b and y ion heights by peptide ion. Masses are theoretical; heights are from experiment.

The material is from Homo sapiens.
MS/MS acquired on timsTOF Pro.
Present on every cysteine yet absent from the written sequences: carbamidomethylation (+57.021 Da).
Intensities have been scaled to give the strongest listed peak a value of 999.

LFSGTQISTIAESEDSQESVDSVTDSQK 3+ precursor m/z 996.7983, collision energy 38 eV
mz 477.230 intensity 381 "y4" / mz 578.278 intensity 359 "y5" / mz 634.320 intensity 446 "b6" / mz 661.807 intensity 539 "y12++" / mz 677.346 intensity 489 "y6" / mz 747.404 intensity 769 "b7"
mz 764.378 intensity 216 "y7" / mz 834.436 intensity 525 "b8" / mz 870.874 intensity 999 "y16++" / mz 879.405 intensity 510 "y8" / mz 935.395 intensity 431 "y17++" / mz 970.914 intensity 762 "y18++"
mz 978.474 intensity 323 "y9" / mz 1065.506 intensity 295 "y10" / mz 1121.496 intensity 582 "y21++" / mz 1194.548 intensity 503 "y11" / mz 1248.647 intensity 489 "b12"

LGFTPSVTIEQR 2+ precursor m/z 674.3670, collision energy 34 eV
mz 303.178 intensity 171 "y2" / mz 318.181 intensity 396 "b3" / mz 419.229 intensity 342 "b4" / mz 432.220 intensity 329 "y3" / mz 516.282 intensity 148 "b5" / mz 545.304 intensity 775 "y4"
mz 646.352 intensity 741 "y5" / mz 702.382 intensity 127 "b7" / mz 745.420 intensity 205 "y6" / mz 832.452 intensity 94 "y7" / mz 929.505 intensity 999 "y8" / mz 1030.553 intensity 70 "y9"
mz 1234.643 intensity 188 "y11"

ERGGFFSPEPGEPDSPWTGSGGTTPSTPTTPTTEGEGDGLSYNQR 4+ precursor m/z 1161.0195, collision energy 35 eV
mz 303.178 intensity 310 "y2" / mz 417.220 intensity 531 "y3" / mz 419.214 intensity 502 "y7++" / mz 505.239 intensity 463 "y9++" / mz 547.262 intensity 293 "b5" / mz 569.760 intensity 576 "y10++"
mz 580.284 intensity 705 "y4" / mz 581.270 intensity 457 "b11++" / mz 598.271 intensity 519 "y11++" / mz 645.791 intensity 999 "b12++" / mz 662.792 intensity 485 "y12++" / mz 667.316 intensity 914 "y5"
mz 694.318 intensity 463 "b13++" / mz 694.331 intensity 260 "b6" / mz 713.316 intensity 632 "y13++" / mz 780.400 intensity 395 "y6" / mz 781.363 intensity 344 "b7" / mz 795.347 intensity 587 "b15++"
mz 812.366 intensity 469 "y15++" / mz 837.421 intensity 344 "y7" / mz 862.890 intensity 51 "y16++" / mz 952.448 intensity 327 "y8" / mz 961.940 intensity 277 "y18++" / mz 987.437 intensity 446 "b18++"
mz 1007.458 intensity 508 "b9" / mz 1009.470 intensity 429 "y9" / mz 1104.506 intensity 271 "y21++" / mz 1138.512 intensity 333 "y10" / mz 1161.532 intensity 615 "b11" / mz 1195.534 intensity 299 "y11"
mz 1217.533 intensity 722 "b24++" / mz 1290.575 intensity 406 "b12" / mz 1360.099 intensity 203 "b27++" / mz 1509.673 intensity 327 "b30++"

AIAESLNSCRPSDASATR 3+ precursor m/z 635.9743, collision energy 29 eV
mz 256.166 intensity 533 "b3" / mz 385.208 intensity 558 "b4" / mz 434.236 intensity 711 "y4" / mz 480.746 intensity 466 "y9++" / mz 505.273 intensity 564 "y5" / mz 560.762 intensity 600 "y10++"
mz 585.324 intensity 257 "b6" / mz 604.278 intensity 570 "y11++" / mz 661.299 intensity 760 "y12++" / mz 699.367 intensity 355 "b7" / mz 707.332 intensity 362 "y7" / mz 717.841 intensity 502 "y13++"
mz 761.357 intensity 919 "y14++" / mz 804.385 intensity 748 "y8" / mz 825.879 intensity 588 "y15++" / mz 861.397 intensity 999 "y16++" / mz 866.402 intensity 123 "b17++" / mz 1207.548 intensity 613 "y11"

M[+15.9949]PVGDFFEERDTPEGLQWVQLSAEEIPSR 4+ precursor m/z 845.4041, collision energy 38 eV
mz 262.151 intensity 365 "y2" / mz 344.164 intensity 371 "b3" / mz 359.204 intensity 748 "y3" / mz 401.185 intensity 419 "b4" / mz 401.209 intensity 550 "y7++" / mz 472.288 intensity 515 "y4"
mz 601.330 intensity 353 "y5" / mz 663.281 intensity 502 "b6" / mz 720.809 intensity 161 "b12++" / mz 730.373 intensity 299 "y6" / mz 801.410 intensity 825 "y7" / mz 810.349 intensity 377 "b7"
mz 833.856 intensity 443 "b14++" / mz 862.367 intensity 449 "b15++" / mz 888.442 intensity 616 "y8" / mz 918.909 intensity 999 "b16++" / mz 939.392 intensity 227 "b8" / mz 982.938 intensity 634 "b17++"
mz 1001.526 intensity 550 "y9" / mz 1068.434 intensity 233 "b9" / mz 1129.585 intensity 359 "y10" / mz 1156.088 intensity 132 "y20++" / mz 1189.542 intensity 269 "b20++" / mz 1228.653 intensity 431 "y11"
mz 1246.084 intensity 54 "b21++" / mz 1454.161 intensity 359 "b25++"

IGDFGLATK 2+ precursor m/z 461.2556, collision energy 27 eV
mz 248.160 intensity 701 "y2" / mz 286.140 intensity 999 "b3" / mz 319.198 intensity 720 "y3" / mz 433.208 intensity 634 "b4" / mz 489.303 intensity 711 "y5" / mz 490.230 intensity 932 "b5"
mz 636.372 intensity 663 "y6" / mz 751.398 intensity 586 "y7" / mz 808.420 intensity 922 "y8"

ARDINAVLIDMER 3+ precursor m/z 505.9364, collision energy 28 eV
mz 304.162 intensity 358 "y2" / mz 343.172 intensity 646 "b3" / mz 435.202 intensity 486 "y3" / mz 456.257 intensity 529 "b4" / mz 550.229 intensity 679 "y4" / mz 570.299 intensity 839 "b5"
mz 641.337 intensity 844 "b6" / mz 663.313 intensity 689 "y5" / mz 740.405 intensity 337 "b7" / mz 776.397 intensity 999 "y6" / mz 853.489 intensity 272 "b8" / mz 875.466 intensity 251 "y7"
mz 1060.546 intensity 443 "y9"

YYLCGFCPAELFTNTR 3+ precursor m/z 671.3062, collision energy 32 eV
mz 327.134 intensity 464 "b2" / mz 390.210 intensity 999 "y3" / mz 491.257 intensity 898 "y4" / mz 524.775 intensity 878 "y9++" / mz 600.249 intensity 424 "b4" / mz 604.790 intensity 202 "y10++"
mz 638.326 intensity 747 "y5" / mz 657.270 intensity 767 "b5" / mz 751.410 intensity 787 "y6" / mz 804.339 intensity 616 "b6" / mz 880.452 intensity 232 "y7" / mz 951.489 intensity 192 "y8"
mz 964.369 intensity 525 "b7" / mz 1048.542 intensity 434 "y9" / mz 1132.459 intensity 595 "b9"

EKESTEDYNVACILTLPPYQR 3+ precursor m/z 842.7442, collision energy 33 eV
mz 330.677 intensity 544 "y5++" / mz 387.187 intensity 227 "b3" / mz 466.241 intensity 154 "y3" / mz 474.219 intensity 304 "b4" / mz 548.725 intensity 254 "b9++" / mz 563.294 intensity 160 "y4"
mz 598.259 intensity 535 "b10++" / mz 630.842 intensity 287 "y10++" / mz 633.778 intensity 368 "b11++" / mz 660.346 intensity 999 "y5" / mz 704.310 intensity 301 "b6" / mz 713.793 intensity 291 "b12++"
mz 770.335 intensity 281 "b13++" / mz 773.430 intensity 297 "y6" / mz 819.337 intensity 144 "b7" / mz 826.877 intensity 338 "b14++" / mz 854.448 intensity 344 "y14++" / mz 874.478 intensity 354 "y7"
mz 877.401 intensity 358 "b15++" / mz 933.943 intensity 264 "b16++" / mz 982.400 intensity 247 "b8" / mz 982.469 intensity 241 "b17++" / mz 987.562 intensity 124 "y8" / mz 1070.523 intensity 210 "y18++"
mz 1096.443 intensity 140 "b9" / mz 1100.646 intensity 214 "y9" / mz 1195.511 intensity 210 "b10" / mz 1266.548 intensity 67 "b11" / mz 1426.579 intensity 194 "b12"

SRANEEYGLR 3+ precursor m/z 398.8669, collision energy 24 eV
mz 345.224 intensity 619 "y3" / mz 429.220 intensity 552 "b4" / mz 508.288 intensity 999 "y4" / mz 558.263 intensity 977 "b5" / mz 637.330 intensity 492 "y5" / mz 766.373 intensity 440 "y6"

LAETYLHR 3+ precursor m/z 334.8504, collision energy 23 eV
mz 312.178 intensity 513 "y2" / mz 345.190 intensity 630 "y5++" / mz 409.711 intensity 999 "y6++" / mz 425.262 intensity 985 "y3" / mz 588.325 intensity 540 "y4" / mz 689.373 intensity 452 "y5"
mz 691.366 intensity 431 "b6" / mz 818.416 intensity 267 "y6"

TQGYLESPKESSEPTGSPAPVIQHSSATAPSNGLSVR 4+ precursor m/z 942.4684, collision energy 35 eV
mz 230.114 intensity 385 "b2" / mz 415.230 intensity 557 "y8++" / mz 450.198 intensity 373 "b4" / mz 563.282 intensity 511 "b5" / mz 610.793 intensity 614 "b11++" / mz 692.325 intensity 488 "b6"
mz 692.352 intensity 678 "y14++" / mz 718.831 intensity 321 "b13++" / mz 767.357 intensity 471 "b14++" / mz 779.357 intensity 344 "b7" / mz 829.453 intensity 425 "y8" / mz 889.908 intensity 477 "b17++"
mz 900.490 intensity 431 "y9" / mz 910.984 intensity 465 "y18++" / mz 938.434 intensity 253 "b18++" / mz 995.029 intensity 999 "y20++" / mz 1001.537 intensity 287 "y10" / mz 1038.545 intensity 230 "y21++"
mz 1067.056 intensity 63 "y22++" / mz 1072.575 intensity 293 "y11" / mz 1117.580 intensity 207 "y23++" / mz 1133.547 intensity 126 "b10" / mz 1159.607 intensity 138 "y12" / mz 1166.106 intensity 247 "y24++"
mz 1317.660 intensity 207 "y27++" / mz 1348.146 intensity 545 "b26++" / mz 1436.654 intensity 356 "b13"